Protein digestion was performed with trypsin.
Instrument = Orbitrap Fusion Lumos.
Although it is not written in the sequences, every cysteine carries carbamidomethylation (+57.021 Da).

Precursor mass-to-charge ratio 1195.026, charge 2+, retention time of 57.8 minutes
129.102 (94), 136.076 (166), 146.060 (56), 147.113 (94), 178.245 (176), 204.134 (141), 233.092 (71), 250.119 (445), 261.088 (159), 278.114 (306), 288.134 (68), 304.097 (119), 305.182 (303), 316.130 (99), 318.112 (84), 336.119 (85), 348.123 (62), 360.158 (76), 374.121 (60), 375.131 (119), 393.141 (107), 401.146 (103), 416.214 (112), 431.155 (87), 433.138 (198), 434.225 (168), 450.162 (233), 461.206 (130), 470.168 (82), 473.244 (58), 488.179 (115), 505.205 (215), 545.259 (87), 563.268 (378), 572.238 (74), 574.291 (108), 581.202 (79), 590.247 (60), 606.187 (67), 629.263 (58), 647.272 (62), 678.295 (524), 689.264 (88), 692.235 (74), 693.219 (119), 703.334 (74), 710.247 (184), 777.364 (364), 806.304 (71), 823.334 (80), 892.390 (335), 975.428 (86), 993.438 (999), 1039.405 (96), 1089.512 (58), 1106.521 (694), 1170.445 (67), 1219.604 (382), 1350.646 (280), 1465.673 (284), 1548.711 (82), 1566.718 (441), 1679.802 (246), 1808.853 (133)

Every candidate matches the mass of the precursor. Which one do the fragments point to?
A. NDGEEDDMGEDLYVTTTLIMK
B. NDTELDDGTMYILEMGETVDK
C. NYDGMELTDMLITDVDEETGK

Option C, NYDGMELTDMLITDVDEETGK. b and y ions matched to peaks: 1 for A, 1 for B and 24 for C.

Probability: 99%
Fragment assignments: y1-H2O (129.102), Imm-Y (136.076), y1 (147.113), y2 (204.134), a2 (250.119), b2-NH3 (261.088), b2 (278.114), internal DGM (304.097), y3 (305.182), internal GME (318.112), internal YDG (336.119), internal TDM (348.123), internal DML (360.158), internal DEE (374.121), b3-H2O (375.131), b3 (393.141), y4-H2O (416.214), b4-NH3 (433.138), y4 (434.225), b4 (450.162), internal LTDM (461.206), internal DMLI (473.244), y5-H2O (545.259), y5 (563.268), b5 (581.202), y6 (678.295), b6-H2O (692.235), b6-NH3 (693.219), b6 (710.247), y7 (777.364), b7-NH3 (806.304), b7 (823.334), y8 (892.390), y9-H2O (975.428), y9 (993.438), b9 (1039.405), y10 (1106.521), b10 (1170.445), y11 (1219.604), y12 (1350.646), y13 (1465.673), y14-H2O (1548.711), y14 (1566.718), y15 (1679.802), y16 (1808.853)